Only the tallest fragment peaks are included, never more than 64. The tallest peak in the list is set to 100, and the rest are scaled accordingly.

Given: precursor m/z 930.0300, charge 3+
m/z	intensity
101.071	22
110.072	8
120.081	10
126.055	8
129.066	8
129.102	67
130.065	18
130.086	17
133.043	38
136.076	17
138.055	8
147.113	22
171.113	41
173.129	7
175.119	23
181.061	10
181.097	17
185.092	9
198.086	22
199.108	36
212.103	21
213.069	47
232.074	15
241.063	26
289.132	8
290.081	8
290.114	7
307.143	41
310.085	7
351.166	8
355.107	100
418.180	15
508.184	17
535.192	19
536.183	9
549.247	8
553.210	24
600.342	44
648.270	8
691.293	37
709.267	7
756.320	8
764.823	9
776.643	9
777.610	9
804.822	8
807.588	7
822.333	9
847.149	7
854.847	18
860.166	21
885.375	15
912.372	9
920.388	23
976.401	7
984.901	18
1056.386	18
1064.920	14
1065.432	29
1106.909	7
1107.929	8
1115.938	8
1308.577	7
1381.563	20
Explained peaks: 129.102 y1-H2O; 307.143 y2; 133.043 imm(C(cam)); 691.293 y10²⁺; 147.113 y1; 101.071 imm(Q); 1381.563 y10; 130.086 y1-NH3; 418.180 y3-NH3; 120.081 imm(F); 764.823 y11²⁺; 549.247 y4; 289.132 y2-H2O; 756.320 y11-NH3²⁺; 709.267 y5; 290.114 y2-NH3
Matches:
1. [+42.0106]-C[+57.0215]PNPTC[+57.0215]ENMNFSWRNEC[+57.0215]NQC[+57.0215]K: 0.90
Error: -1.2 ppm; Share of listed intensity explained: 29%; Precursor neutral mass: 2787.068 Da; Order not shown by the fragments: C1-N10, S12-E16, N18-Q19

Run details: The origin of the sample is Homo sapiens. Recorded for this sample: material: peripheral blood mononuclear cells; treatment: untreated control; extract: nuclear proteins; method: Q Exactive LC-MS/MS. Cleavage enzyme: trypsin. Fragmentation mode: HCD.